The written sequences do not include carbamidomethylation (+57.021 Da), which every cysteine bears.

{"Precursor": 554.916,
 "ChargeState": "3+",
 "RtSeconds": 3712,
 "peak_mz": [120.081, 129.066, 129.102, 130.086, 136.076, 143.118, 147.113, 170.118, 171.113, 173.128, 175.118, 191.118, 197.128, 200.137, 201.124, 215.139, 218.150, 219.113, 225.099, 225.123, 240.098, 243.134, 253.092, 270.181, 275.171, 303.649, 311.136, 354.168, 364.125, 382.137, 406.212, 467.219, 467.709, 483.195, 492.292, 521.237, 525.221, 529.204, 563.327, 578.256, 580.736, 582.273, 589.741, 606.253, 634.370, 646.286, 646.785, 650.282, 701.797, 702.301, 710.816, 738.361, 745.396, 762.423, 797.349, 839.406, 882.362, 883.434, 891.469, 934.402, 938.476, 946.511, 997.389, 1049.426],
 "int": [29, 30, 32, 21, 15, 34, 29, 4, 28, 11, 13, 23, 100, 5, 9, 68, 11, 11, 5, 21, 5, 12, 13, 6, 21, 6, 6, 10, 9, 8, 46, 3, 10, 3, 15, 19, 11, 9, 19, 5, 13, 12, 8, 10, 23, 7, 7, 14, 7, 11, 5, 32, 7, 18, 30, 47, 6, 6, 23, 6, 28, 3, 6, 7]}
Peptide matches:
* EIELEDHFEN[Deamidated]MGAK	very high, 99%
Modifications: deamidation on N10; Formula: C71H107N17O27S; Species: Streptococcus mutans; Measured neutral mass: 1661.726 Da
Interpreted peaks:
  120.081 imm. F
  129.102 y(1)-H2O+
  130.086 y(1)-NH3+
  147.113 y(1)+
  200.137 y(2)-H2O+
  201.124 y(2)-NH3+
  215.139 a(2)+
  218.150 y(2)+
  225.123 b(2)-H2O+
  243.134 b(2)+
  275.171 y(3)+
  354.168 b(3)-H2O+
  364.125 EDH-H2O internal
  382.137 EDH internal
  406.212 y(4)+
  467.709 y(8)++
  521.237 y(5)+
  525.221 y(9)++
  529.204 EDHF internal
  580.736 y(10)-H2O++
  589.741 y(10)++
  646.286 y(11)++
  646.785 y(11)++ isotope
  650.282 y(6)+
  701.797 y(12)-H2O++
  702.301 y(12)-H2O++ isotope
  797.349 y(7)+
  934.402 y(8)+
  1049.426 y(9)+

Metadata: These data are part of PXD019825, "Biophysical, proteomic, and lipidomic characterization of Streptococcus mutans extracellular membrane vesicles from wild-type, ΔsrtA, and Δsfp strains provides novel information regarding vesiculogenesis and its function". Origin (species): Streptococcus mutans serotype C. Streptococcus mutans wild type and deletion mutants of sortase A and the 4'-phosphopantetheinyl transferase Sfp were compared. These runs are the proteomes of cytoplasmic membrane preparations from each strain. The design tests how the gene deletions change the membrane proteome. Experimental condition: material: cytoplasmic membrane; medium: Terleckyj defined medium; genotype: srtA deletion. The proteins had been digested by trypsin. The instrument in this experiment was Q Exactive HF.